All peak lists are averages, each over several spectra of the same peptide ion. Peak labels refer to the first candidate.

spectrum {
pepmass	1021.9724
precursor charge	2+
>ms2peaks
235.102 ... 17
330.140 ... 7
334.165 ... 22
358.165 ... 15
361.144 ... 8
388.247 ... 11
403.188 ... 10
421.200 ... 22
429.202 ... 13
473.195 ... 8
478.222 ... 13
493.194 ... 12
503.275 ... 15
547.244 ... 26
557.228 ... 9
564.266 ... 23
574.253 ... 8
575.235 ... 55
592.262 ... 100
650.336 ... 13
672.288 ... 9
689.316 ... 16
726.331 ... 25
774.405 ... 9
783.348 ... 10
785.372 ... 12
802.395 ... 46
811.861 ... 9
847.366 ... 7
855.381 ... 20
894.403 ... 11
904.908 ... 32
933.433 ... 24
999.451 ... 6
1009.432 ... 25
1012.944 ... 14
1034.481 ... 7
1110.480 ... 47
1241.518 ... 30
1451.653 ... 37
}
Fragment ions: 388.247 y3 +QLK; 503.275 y4 +D; 650.336 y5 +F; 894.403 y7 +DE; 1009.432 y8 +D; 1110.480 y9 +T; 1241.518 y10 +M; 1451.653 y12 +PI; 726.331 y12++; 783.348 y13++ +N; 811.861 y14++ +G; 855.381 y15++ +S; 904.908 y16++ +V; 235.102 b2 +AY; 334.165 b3 +V; 421.200 b4 +S; 478.222 b5 +G; 592.262 b6 +N; 689.316 b7 +P; 802.395 b8 +I; 933.433 b9 +M; 1034.481 b10 +T; 403.188 b4-H2O; 574.253 b6-H2O; 575.235 b6-NH3; 672.288 b7-NH3; 785.372 b8-NH3; 564.266 a6; 774.405 a8; 1012.944 prec-H2O++; 358.165 internal-VSGN
Rank 1: AYVSGNPIMTDDEFDQLK [99%]
Modified residues: none
Formula: C89H135N21O32S
Intensity explained: 88%
Order not shown by the fragments: A1-Y2, D12-E13, Q16-K18

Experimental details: The sample was obtained from Zea mays. Fragmentation type: CID.